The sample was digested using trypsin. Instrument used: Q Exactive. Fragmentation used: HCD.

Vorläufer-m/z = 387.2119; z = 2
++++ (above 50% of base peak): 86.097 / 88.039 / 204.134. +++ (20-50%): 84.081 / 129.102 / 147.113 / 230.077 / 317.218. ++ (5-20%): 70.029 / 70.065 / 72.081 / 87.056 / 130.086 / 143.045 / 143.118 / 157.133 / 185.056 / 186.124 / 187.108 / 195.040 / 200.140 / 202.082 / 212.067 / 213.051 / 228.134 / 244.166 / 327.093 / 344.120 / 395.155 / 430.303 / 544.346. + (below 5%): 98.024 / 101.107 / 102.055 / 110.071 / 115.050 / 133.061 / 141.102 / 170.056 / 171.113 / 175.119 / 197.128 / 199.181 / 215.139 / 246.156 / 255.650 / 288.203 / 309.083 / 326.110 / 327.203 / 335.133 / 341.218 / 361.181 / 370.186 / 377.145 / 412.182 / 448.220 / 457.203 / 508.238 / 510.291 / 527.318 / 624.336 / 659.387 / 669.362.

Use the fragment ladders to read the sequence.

Precursor: m/z 387.2119; charge: 2+; neutral mass: 772.409 Da.

y series read C-terminus first; origin at water plus a proton (19.018):
y1 147.113: +128.095 = K
y2 204.134: +57.021 = G
y3 317.218: +113.084 = L/I
y4 430.303: +113.085 = L/I
y5 544.346: +114.043 = N
Remainder from the last y ion to MH+: 229.07 = a gap, perhaps D + N

b series, reading in from the N-terminus, initial value a proton (1.007):
b2 230.077: +229.070 = a gap, perhaps D + N
b3 344.120: +114.043 = N
b4 457.203: +113.083 = L/I
Delta mass, final b ion to full peptide (MH+ minus water): 298.20 = a stretch of undetermined residues

These singly charged ions give only part of the sequence: [229.070]NLLGK. L stands for leucine or isoleucine, which have the same mass.

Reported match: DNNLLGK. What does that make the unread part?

Gap 229.070 -> DN (229.070)
Its calculated mass is 772.408 Da, and the precursor gives 772.409.

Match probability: 0.99
Fragment annotation:
84.081 → imm(K-NH3)
86.097 → imm(L/I)
87.056 → imm(N)
88.039 → a1
101.107 → imm(K)
129.102 → y1-H2O
130.086 → y1-NH3
143.118 → internal LG-CO
147.113 → y1
171.113 → internal LG
186.124 → y2-H2O
187.108 → y2-NH3
200.140 → internal NL-CO
202.082 → a2
204.134 → y2
212.067 → b2-H2O
213.051 → b2-NH3
228.134 → internal NL
230.077 → b2
317.218 → y3
326.110 → b3-H2O
327.093 → b3-NH3
341.218 → internal NLL
344.120 → b3
430.303 → y4
457.203 → b4
527.318 → y5-NH3
544.346 → y5